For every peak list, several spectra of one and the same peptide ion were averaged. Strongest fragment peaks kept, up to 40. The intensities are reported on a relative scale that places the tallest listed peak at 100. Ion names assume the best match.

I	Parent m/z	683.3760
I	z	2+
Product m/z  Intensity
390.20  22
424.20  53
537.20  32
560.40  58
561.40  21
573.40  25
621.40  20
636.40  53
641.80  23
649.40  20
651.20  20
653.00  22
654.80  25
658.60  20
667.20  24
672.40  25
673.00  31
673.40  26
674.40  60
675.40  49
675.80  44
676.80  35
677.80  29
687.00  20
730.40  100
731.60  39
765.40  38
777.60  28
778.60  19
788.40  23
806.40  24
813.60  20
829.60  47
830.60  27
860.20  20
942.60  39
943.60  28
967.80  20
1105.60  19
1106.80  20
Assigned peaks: 390.20: y4; 560.40: y6 +GL; 673.40: y7 +L; 730.40: y8 +G; 829.60: y9 +V; 942.60: y10 +L; 1105.60: y11 +Y; 424.20: b3 +M(ox)LY; 537.20: b4 +L; 636.40: b5 +V; 806.40: b7 +GL; 788.40: b7-H2O; 674.40: precursor-H2O++; 561.40: y6 M+1; 731.60: y8 M+1; 830.60: y9 M+1; 943.60: y10 M+1
First choice: M(ox)LYLVGLGLGDAK
ID confidence: 99%
Alternatives: none close
PTMs: oxidation on M1 | Chemical formula: C62H104N14O18S | Calculated monoisotopic mass: 1364.7374 Da | Explained intensity: 53% | Cleavages seen: 7 of 12 | Order taken from the database: M1-L2, G8-L9, G10-K13

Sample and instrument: The sample was obtained from Danio rerio. Dissociation method: CID. Expect fragment mass errors of up to 0.5 m/z.